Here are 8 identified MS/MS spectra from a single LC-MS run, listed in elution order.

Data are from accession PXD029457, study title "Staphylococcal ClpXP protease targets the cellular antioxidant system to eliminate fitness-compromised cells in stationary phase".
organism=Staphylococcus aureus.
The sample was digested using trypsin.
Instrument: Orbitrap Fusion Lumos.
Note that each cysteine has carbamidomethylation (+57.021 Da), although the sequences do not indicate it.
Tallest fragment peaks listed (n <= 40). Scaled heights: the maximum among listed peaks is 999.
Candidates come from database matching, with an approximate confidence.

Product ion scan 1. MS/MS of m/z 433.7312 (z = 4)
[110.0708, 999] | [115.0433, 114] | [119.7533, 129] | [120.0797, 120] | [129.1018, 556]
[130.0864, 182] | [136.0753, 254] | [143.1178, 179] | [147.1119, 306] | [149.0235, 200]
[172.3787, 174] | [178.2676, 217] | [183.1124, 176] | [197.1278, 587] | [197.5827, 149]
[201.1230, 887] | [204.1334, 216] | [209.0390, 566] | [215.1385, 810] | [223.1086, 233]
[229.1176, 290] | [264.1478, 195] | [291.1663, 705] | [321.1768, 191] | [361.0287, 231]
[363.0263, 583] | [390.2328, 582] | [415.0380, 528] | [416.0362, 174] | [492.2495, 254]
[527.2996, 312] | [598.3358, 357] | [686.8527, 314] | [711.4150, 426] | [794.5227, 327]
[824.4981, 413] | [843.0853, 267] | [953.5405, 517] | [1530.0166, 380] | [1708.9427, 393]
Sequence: VELENGHEILAHVSGK
Estimated probability: 0.99
Runners-up: none close
Elemental formula: C75H122N22O25 | Explained intensity: 50% | From protein: Translation initiation factor IF-1 (infA, P65118) | Order not fixed by the main ion series: V1-E2, L3-H7
Explained peaks:
ion	m/z
imm(H)	110.0708
y1-H2O	129.1018
y1-NH3	130.0864
y1	147.1119
a2	201.1230
y2	204.1334
b2	229.1176
y5(2+)	264.1478
y3	291.1663
y4	390.2328
y5	527.2996
y6	598.3358
y13-H2O(2+)	686.8527
y7	711.4150
y8	824.4981
y9	953.5405

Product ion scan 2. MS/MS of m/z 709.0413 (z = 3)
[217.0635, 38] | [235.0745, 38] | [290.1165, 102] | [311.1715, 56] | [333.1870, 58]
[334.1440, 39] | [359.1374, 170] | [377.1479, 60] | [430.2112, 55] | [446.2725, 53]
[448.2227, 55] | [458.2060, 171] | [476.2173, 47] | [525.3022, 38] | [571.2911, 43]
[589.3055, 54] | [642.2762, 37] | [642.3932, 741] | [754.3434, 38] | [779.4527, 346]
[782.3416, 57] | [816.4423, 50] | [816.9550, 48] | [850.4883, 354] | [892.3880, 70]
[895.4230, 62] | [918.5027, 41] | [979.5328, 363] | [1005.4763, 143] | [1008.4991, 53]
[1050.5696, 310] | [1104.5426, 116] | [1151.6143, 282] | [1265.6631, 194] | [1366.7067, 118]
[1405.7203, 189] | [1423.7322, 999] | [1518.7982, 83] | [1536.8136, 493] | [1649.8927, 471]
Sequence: AAM[Oxidation]SVLIGTNTAEAHPVIASR
Estimated probability: 0.99
Runners-up: none close
Elemental formula: C90H153N27O30S | Explained intensity: 89% | From protein: Putative formate dehydrogenase SAV2309 (SAV2309, Q931G2) | Order not fixed by the main ion series: A1-M3, P16-V17, A19-R21
Explained peaks:
ion	m/z
M[Oxidation]S-H2O internal	217.0635
M[Oxidation]S internal	235.0745
b3	290.1165
y3	333.1870
M[Oxidation]SV internal	334.1440
b4-H2O	359.1374
b4	377.1479
y4	446.2725
a5	448.2227
b5-H2O	458.2060
b5	476.2173
b6-CH4SO	525.3022
b6-H2O	571.2911
b6	589.3055
y6	642.3932
y7	779.4527
y16-H2O(2+)	816.4423
y8	850.4883
y18(2+)	918.5027
y9	979.5328
y10	1050.5696
y11	1151.6143
y12	1265.6631
y13	1366.7067
y14-H2O	1405.7203
y14	1423.7322
y15-H2O	1518.7982
y15	1536.8136
y16	1649.8927

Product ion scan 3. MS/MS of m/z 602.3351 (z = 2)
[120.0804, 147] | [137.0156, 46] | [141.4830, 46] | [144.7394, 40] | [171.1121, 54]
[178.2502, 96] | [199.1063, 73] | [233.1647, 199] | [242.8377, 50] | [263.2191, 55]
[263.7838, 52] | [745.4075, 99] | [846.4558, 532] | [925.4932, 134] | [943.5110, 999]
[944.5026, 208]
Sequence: IFPTEDALGIK
Estimated probability: 0.90
Runners-up: none close
Elemental formula: C56H90N12O17 | Explained intensity: 79% | Order not fixed by the main ion series: I1-F2, E5-K11
Explained peaks:
ion	m/z
imm(F)	120.0804
LG internal	171.1121
PT internal	199.1063
a2	233.1647
y7	745.4075
y8	846.4558
y9-H2O	925.4932
y9	943.5110

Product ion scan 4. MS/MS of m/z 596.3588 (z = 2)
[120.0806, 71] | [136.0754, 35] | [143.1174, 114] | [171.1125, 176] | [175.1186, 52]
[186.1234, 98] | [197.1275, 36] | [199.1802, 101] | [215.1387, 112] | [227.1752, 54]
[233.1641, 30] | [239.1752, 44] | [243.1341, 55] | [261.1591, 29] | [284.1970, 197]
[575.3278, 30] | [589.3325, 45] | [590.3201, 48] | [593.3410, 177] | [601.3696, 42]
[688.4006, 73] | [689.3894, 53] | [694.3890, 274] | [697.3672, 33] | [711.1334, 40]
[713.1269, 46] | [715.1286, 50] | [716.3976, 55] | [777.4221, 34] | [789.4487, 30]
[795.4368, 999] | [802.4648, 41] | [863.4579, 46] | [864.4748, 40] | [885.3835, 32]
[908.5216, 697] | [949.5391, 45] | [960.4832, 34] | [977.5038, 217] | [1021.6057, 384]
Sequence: AVIITTGTFLR
Estimated probability: 0.99
Runners-up: none close
Elemental formula: C55H94N14O15 | Explained intensity: 75% | From protein: tRNA uridine 5-carboxymethylaminomethyl modification enzyme MnmG (mnmG, P64229) | Order not fixed by the main ion series: A1-V2, G7-L10
Explained peaks:
ion	m/z
imm(F)	120.0806
a2	143.1174
b2	171.1125
y1	175.1186
IT-H2O internal	197.1275
II-CO internal	199.1802
IT internal	215.1387
II internal	227.1752
FL-CO internal	233.1641
FL internal	261.1591
b3	284.1970
y5-H2O	575.3278
y5	593.3410
y6	694.3890
y7-H2O	777.4221
y7	795.4368
y8	908.5216
y9	1021.6057

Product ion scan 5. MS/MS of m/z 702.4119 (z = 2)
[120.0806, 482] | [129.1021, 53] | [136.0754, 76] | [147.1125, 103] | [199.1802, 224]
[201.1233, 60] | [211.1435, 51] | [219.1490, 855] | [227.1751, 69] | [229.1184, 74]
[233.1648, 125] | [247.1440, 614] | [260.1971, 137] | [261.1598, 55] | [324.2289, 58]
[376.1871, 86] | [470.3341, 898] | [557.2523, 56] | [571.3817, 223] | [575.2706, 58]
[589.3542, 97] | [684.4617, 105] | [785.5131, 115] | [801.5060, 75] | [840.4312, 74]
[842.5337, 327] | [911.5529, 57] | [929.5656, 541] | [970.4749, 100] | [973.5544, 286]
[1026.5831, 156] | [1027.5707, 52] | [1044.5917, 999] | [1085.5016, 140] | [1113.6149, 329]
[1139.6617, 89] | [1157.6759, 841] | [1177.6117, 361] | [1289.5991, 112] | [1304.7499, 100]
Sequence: VFLDSGTLTPLLK
Estimated probability: 0.99
Runners-up: none close
Elemental formula: C66H110N14O19 | Explained intensity: 81% | From protein: HTH-type transcriptional regulator SarZ (sarZ, Q99RP3) | Order not fixed by the main ion series: P10-L11
Explained peaks:
ion	m/z
imm(F)	120.0806
y1-H2O	129.1021
y1	147.1125
LL-CO internal	199.1802
LD-CO internal	201.1233
PL internal	211.1435
a2	219.1490
LL internal	227.1751
LD internal	229.1184
FL-CO internal	233.1648
b2	247.1440
y2	260.1971
FL internal	261.1598
PLL internal	324.2289
FLD internal	376.1871
y4	470.3341
y5	571.3817
y6	684.4617
y7	785.5131
y8	842.5337
y9-H2O	911.5529
y9	929.5656
y10-H2O	1026.5831
y10-NH3	1027.5707
y10	1044.5917
y11-H2O	1139.6617
y11	1157.6759
y12	1304.7499

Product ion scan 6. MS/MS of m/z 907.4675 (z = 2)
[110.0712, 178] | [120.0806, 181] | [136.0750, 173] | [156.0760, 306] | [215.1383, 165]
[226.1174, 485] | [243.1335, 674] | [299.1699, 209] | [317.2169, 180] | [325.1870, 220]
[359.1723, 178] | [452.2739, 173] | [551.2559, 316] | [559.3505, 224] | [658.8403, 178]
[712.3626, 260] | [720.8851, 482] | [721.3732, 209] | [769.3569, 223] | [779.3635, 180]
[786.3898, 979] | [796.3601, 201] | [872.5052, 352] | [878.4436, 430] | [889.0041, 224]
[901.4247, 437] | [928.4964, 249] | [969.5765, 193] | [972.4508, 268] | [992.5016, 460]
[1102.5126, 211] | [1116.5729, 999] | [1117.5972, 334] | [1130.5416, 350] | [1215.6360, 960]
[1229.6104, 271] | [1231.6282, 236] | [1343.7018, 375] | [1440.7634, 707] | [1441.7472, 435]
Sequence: LEMPQVDEAELLEGLK
Estimated probability: 0.99
Runners-up: none close
Elemental formula: C79H132N18O28S | Explained intensity: 52% | From protein: Probable branched-chain-amino-acid aminotransferase (ilvE, P63512) | Order not fixed by the main ion series: L1-E2, D7-E8, A9-L11, L12-E13, G14-K16
Explained peaks:
ion	m/z
a2	215.1383
PQ internal	226.1174
b2	243.1335
y3	317.2169
PQV internal	325.1870
y5	559.3505
y13-NH3(2+)	712.3626
y13(2+)	720.8851
y14(2+)	786.3898
b7-NH3	796.3601
y8	872.5052
y10	1116.5729
y11	1215.6360
y12	1343.7018
y13	1440.7634

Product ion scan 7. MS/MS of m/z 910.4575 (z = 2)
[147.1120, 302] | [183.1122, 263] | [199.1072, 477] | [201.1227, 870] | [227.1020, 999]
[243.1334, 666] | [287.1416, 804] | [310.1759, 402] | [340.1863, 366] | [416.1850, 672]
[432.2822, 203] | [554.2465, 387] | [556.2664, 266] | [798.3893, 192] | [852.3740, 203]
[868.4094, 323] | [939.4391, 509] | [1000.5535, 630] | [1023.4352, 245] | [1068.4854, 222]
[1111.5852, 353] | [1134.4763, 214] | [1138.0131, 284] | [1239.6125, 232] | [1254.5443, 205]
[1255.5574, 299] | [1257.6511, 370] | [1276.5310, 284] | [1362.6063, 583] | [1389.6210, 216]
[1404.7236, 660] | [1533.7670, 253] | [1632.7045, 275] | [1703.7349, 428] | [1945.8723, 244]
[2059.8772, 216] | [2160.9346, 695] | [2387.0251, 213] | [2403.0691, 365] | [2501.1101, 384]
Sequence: [Acetyl]-MLEFEQGFNHLATLK
Estimated probability: 0.90
Runners-up: none close
Elemental formula: C83H126N20O24S | Explained intensity: 27% | Order not fixed by the main ion series: M1-L2, E5-Q6, G7-L11, A12-L14
Explained peaks:
ion	m/z
y1	147.1120
b2	287.1416
b3	416.1850
y4	432.2822
y9	1000.5535
y10-NH3	1111.5852
y11	1257.6511
y12	1404.7236
y13	1533.7670

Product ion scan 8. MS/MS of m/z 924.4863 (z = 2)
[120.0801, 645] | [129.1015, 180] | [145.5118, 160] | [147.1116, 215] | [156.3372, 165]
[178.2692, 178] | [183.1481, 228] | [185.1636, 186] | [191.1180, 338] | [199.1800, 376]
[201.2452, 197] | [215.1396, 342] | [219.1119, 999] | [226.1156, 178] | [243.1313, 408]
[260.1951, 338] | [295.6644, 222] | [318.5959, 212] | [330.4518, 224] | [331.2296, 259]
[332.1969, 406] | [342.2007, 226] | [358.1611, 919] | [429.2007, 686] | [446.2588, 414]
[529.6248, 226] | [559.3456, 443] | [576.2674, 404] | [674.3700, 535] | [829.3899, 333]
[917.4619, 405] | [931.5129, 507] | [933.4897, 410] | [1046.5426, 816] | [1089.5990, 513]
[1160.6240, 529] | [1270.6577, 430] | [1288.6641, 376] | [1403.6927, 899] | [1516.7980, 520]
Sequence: FAILDEIDSGLDIDALK
Estimated probability: 0.99
Runners-up: none close
Elemental formula: C83H134N18O29 | Explained intensity: 62% | Order not fixed by the main ion series: F1-A2, E6-I7, S9-L11
Explained peaks:
ion	m/z
imm(F)	120.0801
y1-H2O	129.1015
y1	147.1116
a2	191.1180
b2	219.1119
y2	260.1951
y3	331.2296
b3	332.1969
ILD internal	342.2007
LDE internal	358.1611
y4	446.2588
y5	559.3456
y6	674.3700
b8	917.4619
y9	931.5129
y10	1046.5426
y12-H2O	1270.6577
y12	1288.6641
y13	1403.6927
y14	1516.7980